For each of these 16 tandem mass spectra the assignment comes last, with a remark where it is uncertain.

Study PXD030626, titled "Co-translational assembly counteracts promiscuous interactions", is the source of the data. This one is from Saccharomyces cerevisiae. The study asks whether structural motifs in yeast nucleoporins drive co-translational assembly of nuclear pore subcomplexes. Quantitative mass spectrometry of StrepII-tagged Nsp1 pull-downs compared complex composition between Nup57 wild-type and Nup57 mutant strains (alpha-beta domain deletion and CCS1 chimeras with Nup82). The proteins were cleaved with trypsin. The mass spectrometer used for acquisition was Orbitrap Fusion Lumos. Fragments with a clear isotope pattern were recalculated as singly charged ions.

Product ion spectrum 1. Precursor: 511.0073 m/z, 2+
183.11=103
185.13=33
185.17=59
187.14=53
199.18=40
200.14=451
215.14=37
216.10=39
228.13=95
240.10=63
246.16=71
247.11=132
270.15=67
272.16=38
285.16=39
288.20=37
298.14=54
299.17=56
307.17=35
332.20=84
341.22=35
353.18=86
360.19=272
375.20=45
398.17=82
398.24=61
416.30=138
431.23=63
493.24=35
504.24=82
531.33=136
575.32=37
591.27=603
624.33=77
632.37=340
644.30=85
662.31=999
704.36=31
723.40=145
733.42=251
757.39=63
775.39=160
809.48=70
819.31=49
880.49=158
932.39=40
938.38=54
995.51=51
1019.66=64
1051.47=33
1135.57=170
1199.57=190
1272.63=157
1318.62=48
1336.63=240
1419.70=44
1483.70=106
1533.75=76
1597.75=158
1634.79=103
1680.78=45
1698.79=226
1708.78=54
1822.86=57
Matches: no reliable match
Observed mass: 1020.000 Da

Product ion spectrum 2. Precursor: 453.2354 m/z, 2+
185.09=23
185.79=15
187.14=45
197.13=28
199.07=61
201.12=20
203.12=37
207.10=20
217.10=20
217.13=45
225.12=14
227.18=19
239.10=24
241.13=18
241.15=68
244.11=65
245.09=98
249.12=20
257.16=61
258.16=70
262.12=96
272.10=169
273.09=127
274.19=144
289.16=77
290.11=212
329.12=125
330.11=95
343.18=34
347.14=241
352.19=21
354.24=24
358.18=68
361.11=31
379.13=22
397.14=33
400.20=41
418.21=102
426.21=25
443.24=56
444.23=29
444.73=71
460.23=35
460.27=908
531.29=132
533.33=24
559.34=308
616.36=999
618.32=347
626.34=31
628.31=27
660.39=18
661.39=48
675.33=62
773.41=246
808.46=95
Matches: not identified
Observed mass: 904.456 Da

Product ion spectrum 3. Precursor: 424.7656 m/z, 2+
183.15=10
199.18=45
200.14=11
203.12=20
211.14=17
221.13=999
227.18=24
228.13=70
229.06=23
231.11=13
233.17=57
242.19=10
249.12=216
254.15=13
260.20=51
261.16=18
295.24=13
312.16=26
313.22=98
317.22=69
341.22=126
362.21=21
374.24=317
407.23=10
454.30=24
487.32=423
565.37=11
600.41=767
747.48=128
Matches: {"TFILGGLK": "probable, 95%"}
Chemical formula: C41H69N9O10 | Precursor mass error: -0.1 ppm | Observed mass: 847.517 Da
Peak identities: 260.20 [y2]; 317.22 [y3]; 374.24 [y4]; 487.32 [y5]; 600.41 [y6]; 747.48 [y7]; 249.12 [b2]; 362.21 [b3]; 242.19 [y2-H2O]; 231.11 [b2-H2O]; 221.13 [a2]; 199.18 [IL-CO internal]; 227.18 [IL internal]; 228.13 [LGG internal]; 233.17 [FI-CO internal]; 261.16 [FI internal]; 341.22 [ILGG internal]

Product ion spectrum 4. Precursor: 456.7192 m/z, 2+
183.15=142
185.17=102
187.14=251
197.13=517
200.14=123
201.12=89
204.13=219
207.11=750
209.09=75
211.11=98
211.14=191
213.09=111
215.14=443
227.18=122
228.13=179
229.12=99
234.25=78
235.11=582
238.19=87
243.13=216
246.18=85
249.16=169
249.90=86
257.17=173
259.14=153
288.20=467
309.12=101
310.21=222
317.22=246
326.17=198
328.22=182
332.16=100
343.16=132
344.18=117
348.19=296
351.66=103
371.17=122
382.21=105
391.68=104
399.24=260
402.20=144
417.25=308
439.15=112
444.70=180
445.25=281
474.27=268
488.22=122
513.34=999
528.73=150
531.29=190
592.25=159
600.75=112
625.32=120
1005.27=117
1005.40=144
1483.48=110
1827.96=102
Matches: unknown
Observed mass: 911.424 Da

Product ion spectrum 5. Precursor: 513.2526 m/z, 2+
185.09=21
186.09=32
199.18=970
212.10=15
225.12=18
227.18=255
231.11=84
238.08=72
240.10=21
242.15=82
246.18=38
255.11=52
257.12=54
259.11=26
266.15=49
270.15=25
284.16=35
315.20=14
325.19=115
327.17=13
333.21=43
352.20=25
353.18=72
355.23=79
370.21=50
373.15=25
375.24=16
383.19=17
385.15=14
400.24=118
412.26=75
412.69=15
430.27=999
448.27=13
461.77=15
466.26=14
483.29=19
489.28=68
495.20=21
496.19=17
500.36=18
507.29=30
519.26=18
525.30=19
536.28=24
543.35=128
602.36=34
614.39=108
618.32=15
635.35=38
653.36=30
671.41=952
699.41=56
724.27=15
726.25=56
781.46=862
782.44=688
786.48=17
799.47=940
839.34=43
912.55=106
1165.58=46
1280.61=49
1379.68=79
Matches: no peptide assigned
Observed mass: 1024.491 Da

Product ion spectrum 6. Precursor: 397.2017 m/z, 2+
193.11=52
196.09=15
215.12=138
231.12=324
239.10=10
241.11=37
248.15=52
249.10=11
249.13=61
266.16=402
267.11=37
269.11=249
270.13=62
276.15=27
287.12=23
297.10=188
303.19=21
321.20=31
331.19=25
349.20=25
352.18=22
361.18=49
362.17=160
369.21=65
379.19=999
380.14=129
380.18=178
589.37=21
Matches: none found
Observed mass: 792.389 Da

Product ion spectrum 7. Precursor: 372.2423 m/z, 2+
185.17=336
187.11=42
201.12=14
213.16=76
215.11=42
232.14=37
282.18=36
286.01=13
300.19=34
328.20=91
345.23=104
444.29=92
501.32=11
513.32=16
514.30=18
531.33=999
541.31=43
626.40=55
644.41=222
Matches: {"VLSVLGR": "probable, 95%"}
Chemical formula: C33H62N10O9 | Precursor mass error: -0.1 ppm | Observed mass: 742.470 Da
Peak identities: 232.14 [y2]; 345.23 [y3]; 444.29 [y4]; 531.33 [y5]; 644.41 [y6]; 213.16 [b2]; 300.19 [b3]; 215.11 [y2-NH3]; 328.20 [y3-NH3]; 513.32 [y5-H2O]; 514.30 [y5-NH3]; 626.40 [y6-H2O]; 282.18 [b3-H2O]; 185.17 [a2]; 187.11 [SV internal]; 201.12 [LS internal]

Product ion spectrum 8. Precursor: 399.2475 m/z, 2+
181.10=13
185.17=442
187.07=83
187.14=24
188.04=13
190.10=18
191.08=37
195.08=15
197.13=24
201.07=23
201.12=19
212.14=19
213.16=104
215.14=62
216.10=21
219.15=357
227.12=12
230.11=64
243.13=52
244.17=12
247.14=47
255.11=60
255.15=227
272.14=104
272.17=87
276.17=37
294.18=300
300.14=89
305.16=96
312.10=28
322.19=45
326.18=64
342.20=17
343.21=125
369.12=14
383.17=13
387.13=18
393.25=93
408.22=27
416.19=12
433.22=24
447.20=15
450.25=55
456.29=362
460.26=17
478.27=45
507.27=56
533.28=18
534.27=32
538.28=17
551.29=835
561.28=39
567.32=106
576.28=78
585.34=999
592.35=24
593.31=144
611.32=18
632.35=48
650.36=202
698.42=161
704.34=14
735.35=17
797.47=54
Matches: {"VIEIAPR": "probable, 90%"}
Chemical formula: C36H64N10O10 | Precursor mass error: -0.3 ppm | Observed mass: 796.480 Da
Peak identities: 272.17 [y2]; 343.21 [y3]; 456.29 [y4]; 585.34 [y5]; 698.42 [y6]; 213.16 [b2]; 342.20 [b3]; 255.15 [y2-NH3]; 326.18 [y3-NH3]; 567.32 [y5-H2O]; 185.17 [a2]; 215.14 [IE-CO internal]; 243.13 [IE internal]

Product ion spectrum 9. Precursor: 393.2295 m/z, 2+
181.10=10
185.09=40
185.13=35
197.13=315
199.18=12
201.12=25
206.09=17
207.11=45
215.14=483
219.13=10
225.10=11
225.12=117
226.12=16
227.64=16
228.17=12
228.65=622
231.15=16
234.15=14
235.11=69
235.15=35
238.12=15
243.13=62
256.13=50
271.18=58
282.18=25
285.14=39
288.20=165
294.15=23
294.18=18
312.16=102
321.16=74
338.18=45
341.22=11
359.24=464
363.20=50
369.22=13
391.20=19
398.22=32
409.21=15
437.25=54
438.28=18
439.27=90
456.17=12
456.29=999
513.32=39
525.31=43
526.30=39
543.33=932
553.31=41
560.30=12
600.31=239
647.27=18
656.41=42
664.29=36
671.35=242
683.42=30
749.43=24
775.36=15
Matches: {"ELSPALR": "probable, 90%"}
Chemical formula: C34H60N10O11 | Precursor mass error: +0.2 ppm | Observed mass: 784.444 Da
Peak identities: 288.20 [y2]; 359.24 [y3]; 456.29 [y4]; 228.65 [y4^2]; 543.33 [y5]; 656.41 [y6]; 243.13 [b2]; 271.18 [y2-NH3]; 438.28 [y4-H2O]; 439.27 [y4-NH3]; 525.31 [y5-H2O]; 526.30 [y5-NH3]; 225.12 [b2-H2O]; 312.16 [b3-H2O]; 409.21 [b4-H2O]; 215.14 [a2]; 185.09 [SP internal]; 185.13 [AL internal]; 201.12 [LS internal]; 238.12 [SPA-H2O internal]; 256.13 [SPA internal]; 282.18 [PAL internal]; 369.22 [LSPA internal]

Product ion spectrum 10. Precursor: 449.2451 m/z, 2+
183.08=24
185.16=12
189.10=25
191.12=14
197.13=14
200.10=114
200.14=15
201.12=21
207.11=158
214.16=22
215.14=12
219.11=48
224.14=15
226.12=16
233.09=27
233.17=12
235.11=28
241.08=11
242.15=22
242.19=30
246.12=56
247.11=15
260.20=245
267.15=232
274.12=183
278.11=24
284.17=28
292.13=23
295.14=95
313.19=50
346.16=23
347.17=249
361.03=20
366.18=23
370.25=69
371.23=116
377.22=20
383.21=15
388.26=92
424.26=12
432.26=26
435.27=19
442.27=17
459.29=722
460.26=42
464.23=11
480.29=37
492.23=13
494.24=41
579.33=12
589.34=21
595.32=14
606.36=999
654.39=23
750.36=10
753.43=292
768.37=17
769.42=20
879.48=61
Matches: {"GSFFAQLK": "probable, 90%"}
Chemical formula: C43H64N10O11 | Precursor mass error: +0.0 ppm | Observed mass: 896.476 Da
Peak identities: 260.20 [y2]; 388.26 [y3]; 459.29 [y4]; 606.36 [y5]; 753.43 [y6]; 377.22 [y6^2]; 292.13 [b3]; 242.19 [y2-H2O]; 370.25 [y3-H2O]; 371.23 [y3-NH3]; 442.27 [y4-NH3]; 589.34 [y5-NH3]; 274.12 [b3-H2O]; 492.23 [b5-H2O]; 191.12 [FA-CO internal]; 200.10 [AQ internal]; 207.11 [SF-CO internal]; 214.16 [QL-CO internal]; 219.11 [FA internal]; 235.11 [SF internal]; 242.15 [QL internal]; 267.15 [FF-CO internal]; 295.14 [FF internal]; 313.19 [AQL internal]; 347.17 [FAQ internal]; 366.18 [FFA internal]; 460.26 [FAQL internal]; 494.24 [FFAQ internal]

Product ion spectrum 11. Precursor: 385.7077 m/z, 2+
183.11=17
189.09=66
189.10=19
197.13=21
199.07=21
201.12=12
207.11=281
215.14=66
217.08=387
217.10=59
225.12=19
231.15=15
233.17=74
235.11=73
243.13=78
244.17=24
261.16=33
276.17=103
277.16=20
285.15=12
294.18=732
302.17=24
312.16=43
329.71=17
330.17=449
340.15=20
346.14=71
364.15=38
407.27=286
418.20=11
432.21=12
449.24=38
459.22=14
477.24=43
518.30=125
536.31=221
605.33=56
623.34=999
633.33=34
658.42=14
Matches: no peptide assigned
Observed mass: 769.401 Da

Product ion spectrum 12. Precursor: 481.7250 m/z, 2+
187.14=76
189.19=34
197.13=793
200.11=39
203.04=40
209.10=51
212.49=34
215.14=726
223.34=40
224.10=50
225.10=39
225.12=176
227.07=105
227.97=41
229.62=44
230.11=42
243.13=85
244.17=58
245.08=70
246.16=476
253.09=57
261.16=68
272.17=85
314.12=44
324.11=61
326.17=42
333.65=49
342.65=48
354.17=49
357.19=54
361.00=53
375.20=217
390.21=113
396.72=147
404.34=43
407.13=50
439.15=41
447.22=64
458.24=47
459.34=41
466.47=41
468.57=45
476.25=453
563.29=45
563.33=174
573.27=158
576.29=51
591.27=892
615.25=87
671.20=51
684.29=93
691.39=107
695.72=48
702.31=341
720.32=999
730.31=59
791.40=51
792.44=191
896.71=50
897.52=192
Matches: {"DEIQSENK": "outside chance, 35%"}
Observed mass: 961.435 Da
Peak identities: 261.16 [y2]; 390.21 [y3]; 245.08 [b2]; 573.27 [b5]; 702.31 [b6]; 230.11 [y4-H2O^2]; 227.07 [b2-H2O]; 684.29 [b6-H2O]

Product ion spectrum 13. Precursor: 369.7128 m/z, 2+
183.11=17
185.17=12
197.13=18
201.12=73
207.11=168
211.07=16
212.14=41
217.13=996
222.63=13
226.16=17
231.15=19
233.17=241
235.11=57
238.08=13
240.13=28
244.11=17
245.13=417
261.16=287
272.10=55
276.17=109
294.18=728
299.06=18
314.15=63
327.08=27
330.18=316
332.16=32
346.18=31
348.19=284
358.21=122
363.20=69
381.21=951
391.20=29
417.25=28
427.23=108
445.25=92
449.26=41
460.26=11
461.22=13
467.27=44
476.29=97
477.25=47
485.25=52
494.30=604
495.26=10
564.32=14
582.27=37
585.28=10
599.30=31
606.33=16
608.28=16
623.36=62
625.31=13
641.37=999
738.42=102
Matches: none found
Observed mass: 737.411 Da

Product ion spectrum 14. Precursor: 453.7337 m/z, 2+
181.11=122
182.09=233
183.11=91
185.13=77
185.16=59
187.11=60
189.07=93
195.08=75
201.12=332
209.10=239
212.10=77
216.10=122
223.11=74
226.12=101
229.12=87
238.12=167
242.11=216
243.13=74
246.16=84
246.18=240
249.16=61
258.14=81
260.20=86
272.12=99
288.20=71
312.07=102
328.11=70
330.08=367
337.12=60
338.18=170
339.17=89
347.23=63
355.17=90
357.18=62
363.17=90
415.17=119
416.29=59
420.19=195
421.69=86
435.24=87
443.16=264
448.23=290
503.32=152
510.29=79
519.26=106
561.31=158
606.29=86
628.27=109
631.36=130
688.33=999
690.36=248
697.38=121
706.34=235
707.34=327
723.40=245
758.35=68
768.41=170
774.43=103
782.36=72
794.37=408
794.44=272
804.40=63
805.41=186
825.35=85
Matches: unidentified
Observed mass: 905.453 Da

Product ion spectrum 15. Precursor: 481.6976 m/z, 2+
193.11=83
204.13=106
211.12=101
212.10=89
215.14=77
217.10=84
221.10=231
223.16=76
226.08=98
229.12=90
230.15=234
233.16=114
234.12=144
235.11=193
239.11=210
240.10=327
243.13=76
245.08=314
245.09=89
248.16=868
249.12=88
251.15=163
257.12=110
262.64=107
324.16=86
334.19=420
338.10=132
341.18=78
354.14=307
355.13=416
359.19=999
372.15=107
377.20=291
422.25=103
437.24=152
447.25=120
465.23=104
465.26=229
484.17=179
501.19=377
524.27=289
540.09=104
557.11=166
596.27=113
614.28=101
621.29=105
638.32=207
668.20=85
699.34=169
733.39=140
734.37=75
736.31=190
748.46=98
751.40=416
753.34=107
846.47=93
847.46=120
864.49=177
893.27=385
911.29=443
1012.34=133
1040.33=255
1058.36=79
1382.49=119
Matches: no reliable match
Observed mass: 961.381 Da

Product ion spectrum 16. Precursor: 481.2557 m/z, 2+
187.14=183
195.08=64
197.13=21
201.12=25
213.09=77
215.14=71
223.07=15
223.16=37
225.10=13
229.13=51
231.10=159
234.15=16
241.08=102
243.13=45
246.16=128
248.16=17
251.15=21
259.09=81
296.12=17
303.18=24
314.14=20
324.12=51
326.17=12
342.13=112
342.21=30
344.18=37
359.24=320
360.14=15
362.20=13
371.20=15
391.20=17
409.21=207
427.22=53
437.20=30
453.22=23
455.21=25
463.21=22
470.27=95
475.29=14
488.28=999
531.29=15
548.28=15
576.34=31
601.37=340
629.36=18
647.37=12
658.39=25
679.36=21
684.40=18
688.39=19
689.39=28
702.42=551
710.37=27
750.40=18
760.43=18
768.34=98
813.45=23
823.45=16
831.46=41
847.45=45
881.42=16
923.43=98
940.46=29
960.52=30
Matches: unidentified
Observed mass: 960.497 Da